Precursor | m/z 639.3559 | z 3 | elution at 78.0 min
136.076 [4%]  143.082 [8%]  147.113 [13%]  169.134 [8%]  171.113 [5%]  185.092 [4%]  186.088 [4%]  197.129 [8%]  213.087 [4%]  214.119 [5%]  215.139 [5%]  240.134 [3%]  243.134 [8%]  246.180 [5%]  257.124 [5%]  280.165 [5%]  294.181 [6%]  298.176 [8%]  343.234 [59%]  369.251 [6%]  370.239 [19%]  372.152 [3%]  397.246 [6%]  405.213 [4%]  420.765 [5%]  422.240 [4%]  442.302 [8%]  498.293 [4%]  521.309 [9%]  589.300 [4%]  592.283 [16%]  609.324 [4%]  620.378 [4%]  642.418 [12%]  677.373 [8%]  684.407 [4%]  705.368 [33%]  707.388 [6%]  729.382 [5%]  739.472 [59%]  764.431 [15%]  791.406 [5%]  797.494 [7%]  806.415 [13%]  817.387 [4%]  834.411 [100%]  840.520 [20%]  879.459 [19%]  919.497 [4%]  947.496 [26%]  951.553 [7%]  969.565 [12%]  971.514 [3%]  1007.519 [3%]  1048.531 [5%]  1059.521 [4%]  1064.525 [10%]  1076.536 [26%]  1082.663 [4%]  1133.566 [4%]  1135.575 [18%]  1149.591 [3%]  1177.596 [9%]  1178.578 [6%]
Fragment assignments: 147.113 = y1 +K | 246.180 = y2 +V | 343.234 = y3 +P | 442.302 = y4 +V | 642.418 = y6 +SL | 739.472 = y7 +P | 370.239 = y7^2 | 840.520 = y8 +T | 420.765 = y8^2 | 969.565 = y9 +E | 592.283 = b5 | 705.368 = b6 +L | 834.411 = b7 +E | 947.496 = b8 +L | 1076.536 = b9 +E | 1177.596 = b10 +T | 589.300 = b10^2 | 951.553 = y9-18 | 817.387 = b7-17 | 1059.521 = b9-17 | 677.373 = a6 | 806.415 = a7 | 919.497 = a8 | 1149.591 = a10 | 169.134 = internal VP-28 | 171.113 = internal GL | 185.092 = internal PS | 197.129 = internal VP | 215.139 = internal LE-28 | 243.134 = internal LE | 280.165 = internal PSL-18 | 298.176 = internal PSL | 397.246 = internal PSLV
First choice: (carb)-FRSTGLELETPSLVPVK (0.99)
PTMs: carbamylation on the N-terminus | Formula: C86H142N22O27 | Monoisotopic mass: 1915.0415 Da | Mass error: +2.3 ppm | Share of listed intensity explained: 73% | Organism: Homo sapiens | Residues the ladder does not order: F1-G5, S12-L13

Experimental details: Sample origin: Homo sapiens. The sample: strain: U2OS; treatment: hydroxyurea; time: 2 h; extract: His10-SUMO-2 conjugate purification (denaturing). Protein cleavage by trypsin. Frag. method: HCD.